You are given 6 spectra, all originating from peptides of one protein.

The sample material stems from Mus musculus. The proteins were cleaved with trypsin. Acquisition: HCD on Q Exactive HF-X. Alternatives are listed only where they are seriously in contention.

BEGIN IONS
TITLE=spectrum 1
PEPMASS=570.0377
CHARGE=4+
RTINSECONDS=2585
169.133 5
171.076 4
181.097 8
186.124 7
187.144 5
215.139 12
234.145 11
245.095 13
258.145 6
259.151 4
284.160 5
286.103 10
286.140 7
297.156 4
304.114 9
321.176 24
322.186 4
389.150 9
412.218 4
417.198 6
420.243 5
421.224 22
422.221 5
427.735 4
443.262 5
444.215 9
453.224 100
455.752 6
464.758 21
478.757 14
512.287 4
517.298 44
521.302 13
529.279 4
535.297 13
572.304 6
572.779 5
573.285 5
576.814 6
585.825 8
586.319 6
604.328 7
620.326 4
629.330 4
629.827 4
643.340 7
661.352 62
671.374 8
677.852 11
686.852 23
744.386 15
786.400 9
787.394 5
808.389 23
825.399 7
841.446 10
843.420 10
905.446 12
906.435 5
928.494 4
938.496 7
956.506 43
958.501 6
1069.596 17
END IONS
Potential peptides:
1. GKEKEVDGLLTSDPM[Oxidation]GSPVSSK (confidence 0.99)
Peaks accounted for:
186.124,b2+
187.144,internal LT-CO
215.139,internal LT
234.145,y2+
245.095,internal PM[Oxidation]
258.145,internal KE
259.151,y5++
284.160,internal SPV
286.103,internal TSD-H2O
286.140,internal DGL
297.156,b3-H2O+
304.114,internal TSD
321.176,y3+
389.150,internal PM[Oxidation]GS
417.198,internal LTSD
420.243,y4+
421.224,y9-CH4SO++
443.262,b4+
444.215,y9-H2O++
453.224,y9++
478.757,b9++
517.298,y5+
535.297,b10++
572.304,b5+
576.814,b11-H2O++
585.825,b11++
586.319,y6-H2O+
604.328,y6+
643.340,y7-H2O+
661.352,y7+
671.374,b6+
677.852,b13-H2O++
686.852,b13++
744.386,y8-CH4SO+
786.400,b7+
808.389,y8+
841.446,y9-CH4SO+
843.420,b8+
905.446,y9+
938.496,b9-H2O+
956.506,b9+
1069.596,b10+

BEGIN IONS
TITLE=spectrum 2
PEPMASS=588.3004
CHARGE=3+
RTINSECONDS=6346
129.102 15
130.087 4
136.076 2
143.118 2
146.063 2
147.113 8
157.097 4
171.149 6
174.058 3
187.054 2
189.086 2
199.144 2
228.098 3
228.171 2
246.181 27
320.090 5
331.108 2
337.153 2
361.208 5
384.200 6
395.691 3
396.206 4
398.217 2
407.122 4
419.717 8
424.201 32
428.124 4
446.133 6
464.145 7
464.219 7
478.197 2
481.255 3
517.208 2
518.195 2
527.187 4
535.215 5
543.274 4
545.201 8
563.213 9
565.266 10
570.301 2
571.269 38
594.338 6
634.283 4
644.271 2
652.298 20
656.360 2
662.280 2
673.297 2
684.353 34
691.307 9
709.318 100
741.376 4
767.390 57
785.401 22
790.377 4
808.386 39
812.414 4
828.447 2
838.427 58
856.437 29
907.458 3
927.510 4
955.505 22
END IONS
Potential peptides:
1. [Acetyl]-MLHFLTAVVGSTCDVK (confidence 0.99)
Peaks accounted for:
129.102,y1-H2O+
130.087,y1-NH3+
146.063,a1+
147.113,y1+
157.097,internal VG
171.149,internal VV-CO
174.058,b1+
189.086,internal ST
199.144,internal VV
228.171,y2-H2O+
246.181,y2+
320.090,internal TCD
361.208,y3+
384.200,b6-H2O++
395.691,y8-H2O++
396.206,a3+
398.217,internal LHF
407.122,internal STCD
419.717,b7-H2O++
424.201,b3+
464.219,y4+
543.274,a4+
565.266,y5+
571.269,b4+
634.283,y6-H2O+
652.298,y6+
656.360,a5+
684.353,b5+
691.307,y7-H2O+
709.318,y7+
767.390,b6-H2O+
785.401,b6+
790.377,y8-H2O+
808.386,y8+
828.447,a7+
838.427,b7-H2O+
856.437,b7+
907.458,y9+
927.510,a8+
955.505,b8+

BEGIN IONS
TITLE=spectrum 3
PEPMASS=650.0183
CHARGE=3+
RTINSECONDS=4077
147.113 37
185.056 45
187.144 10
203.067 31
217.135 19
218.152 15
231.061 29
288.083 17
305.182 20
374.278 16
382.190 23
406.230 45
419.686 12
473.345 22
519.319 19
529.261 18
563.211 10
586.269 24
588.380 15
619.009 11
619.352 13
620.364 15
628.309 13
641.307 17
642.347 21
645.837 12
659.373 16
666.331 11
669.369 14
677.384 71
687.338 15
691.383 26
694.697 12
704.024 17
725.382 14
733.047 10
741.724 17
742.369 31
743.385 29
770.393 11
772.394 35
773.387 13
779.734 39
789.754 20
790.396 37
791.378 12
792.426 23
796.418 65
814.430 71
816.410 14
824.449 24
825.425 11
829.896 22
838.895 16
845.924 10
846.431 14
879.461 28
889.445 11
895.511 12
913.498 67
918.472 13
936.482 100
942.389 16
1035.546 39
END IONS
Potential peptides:
1. MLHFLTAVVGSTCDVKVK (confidence 0.99)
Peaks accounted for:
147.113,y1+
217.135,a2+
374.278,y3+
382.190,b3+
473.345,y4+
529.261,b4+
588.380,y5+
642.347,b5+
691.383,y6+
725.382,b6-H2O+
743.385,b6+
792.426,y7+
796.418,b7-H2O+
814.430,b7+
879.461,y8+
913.498,b8+
918.472,y9-H2O+
936.482,y9+
1035.546,y10+

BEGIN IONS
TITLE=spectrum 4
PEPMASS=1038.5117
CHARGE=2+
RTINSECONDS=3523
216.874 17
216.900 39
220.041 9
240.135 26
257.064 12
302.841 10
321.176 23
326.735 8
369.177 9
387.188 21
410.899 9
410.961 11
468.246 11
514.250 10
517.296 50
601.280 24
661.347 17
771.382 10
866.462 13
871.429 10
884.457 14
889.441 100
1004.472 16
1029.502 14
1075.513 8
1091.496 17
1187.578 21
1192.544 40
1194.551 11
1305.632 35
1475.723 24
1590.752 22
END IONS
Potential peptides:
1. EKEVDGLLTSDPMGSPVSSK (confidence 0.99)
Peaks accounted for:
240.135,b2-H2O+
321.176,y3+
369.177,b3-H2O+
387.188,b3+
468.246,b4-H2O+
517.296,y5+
601.280,b5+
661.347,y7+
771.382,b7+
866.462,b8-H2O+
871.429,y9-H2O+
884.457,b8+
889.441,y9+
1004.472,y10+
1029.502,precursor-H2O++
1091.496,y11+
1187.578,b11+
1192.544,y12+
1305.632,y13+
1475.723,y15+
1590.752,y16+

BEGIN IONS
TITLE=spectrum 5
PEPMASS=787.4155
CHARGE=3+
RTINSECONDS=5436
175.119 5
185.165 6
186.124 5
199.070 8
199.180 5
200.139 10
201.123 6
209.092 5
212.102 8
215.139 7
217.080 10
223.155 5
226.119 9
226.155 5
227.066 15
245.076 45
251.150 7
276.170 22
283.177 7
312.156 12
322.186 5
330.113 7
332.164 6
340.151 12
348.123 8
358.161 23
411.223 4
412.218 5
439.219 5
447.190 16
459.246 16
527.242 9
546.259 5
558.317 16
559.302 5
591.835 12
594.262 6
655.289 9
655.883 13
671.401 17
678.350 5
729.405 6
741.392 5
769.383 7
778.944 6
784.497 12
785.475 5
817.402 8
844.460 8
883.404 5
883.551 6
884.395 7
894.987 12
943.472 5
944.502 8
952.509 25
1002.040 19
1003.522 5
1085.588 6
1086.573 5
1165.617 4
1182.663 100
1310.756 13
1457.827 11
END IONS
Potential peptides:
1. EDIVDTMVFKPSDVLLVHFR (confidence 0.99)
Peaks accounted for:
175.119,y1+
217.080,a2+
226.155,internal KP
227.066,b2-H2O+
245.076,b2+
276.170,internal FK
322.186,y2+
330.113,internal DTM-H2O
332.164,internal TMV
340.151,b3-H2O+
348.123,internal DTM
358.161,b3+
439.219,b4-H2O+
447.190,internal VDTM
459.246,y3+
558.317,y4+
591.835,y10++
655.289,b6-H2O+
655.883,y11++
671.401,y5+
778.944,y13++
883.551,y7+
894.987,y15++
952.509,y16++
1002.040,y17++
1182.663,y10+
1310.756,y11+
1457.827,y12+

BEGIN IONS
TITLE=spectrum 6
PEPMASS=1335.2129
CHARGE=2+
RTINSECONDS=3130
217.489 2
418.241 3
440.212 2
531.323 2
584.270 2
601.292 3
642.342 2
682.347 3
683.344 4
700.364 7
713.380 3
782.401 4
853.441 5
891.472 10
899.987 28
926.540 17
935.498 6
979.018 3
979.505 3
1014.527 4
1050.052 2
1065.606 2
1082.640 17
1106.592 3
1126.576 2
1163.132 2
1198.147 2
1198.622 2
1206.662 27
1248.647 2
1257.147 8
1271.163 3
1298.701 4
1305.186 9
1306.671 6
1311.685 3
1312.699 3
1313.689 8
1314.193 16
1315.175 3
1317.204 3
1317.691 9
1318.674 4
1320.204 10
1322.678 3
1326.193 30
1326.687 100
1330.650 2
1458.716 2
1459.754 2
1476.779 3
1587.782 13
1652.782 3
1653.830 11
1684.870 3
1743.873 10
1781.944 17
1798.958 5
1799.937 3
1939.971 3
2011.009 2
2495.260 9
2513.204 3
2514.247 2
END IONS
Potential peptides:
1. GAESILAASAPPQHQERPGAVAIGSVR (confidence 0.99)
Peaks accounted for:
418.241,y4+
440.212,b5-H2O+
531.323,y5+
642.342,b7+
713.380,b8+
782.401,b9-H2O+
853.441,b10-H2O+
891.472,y17-NH3++
899.987,y17++
926.540,y10+
935.498,y18++
979.018,y19++
1014.527,y20++
1050.052,y21++
1065.606,y11-NH3+
1082.640,y11+
1106.592,y22++
1126.576,b23++
1163.132,y23++
1198.147,y24-NH3++
1198.622,b25++
1206.662,y24++
1271.163,y25++
1306.671,y26++
1326.193,precursor-H2O++
1326.687,precursor-NH3++
1330.650,b14+
1458.716,b15+
1459.754,y14-NH3+
1476.779,y14+
1587.782,b16+
1684.870,y16-NH3+
1743.873,b17+
1781.944,y17-NH3+
1798.958,y17+
1939.971,y19-NH3+
2011.009,y20-NH3+
2495.260,b26+

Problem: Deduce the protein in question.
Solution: Ataxin-2-like protein (Atxn2l, Q7TQH0).

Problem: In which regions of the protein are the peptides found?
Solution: GAESILAASAPPQHQERPGAVAIGSVR (72-98), MLHFLTAVVGSTCDVK (121-136), MLHFLTAVVGSTCDVKVK (121-138), EDIVDTMVFKPSDVLLVHFR (175-194), GKEKEVDGLLTSDPMGSPVSSK (581-602), EKEVDGLLTSDPMGSPVSSK (583-602).

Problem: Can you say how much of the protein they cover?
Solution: 8%, that is 87 of 1049 residues.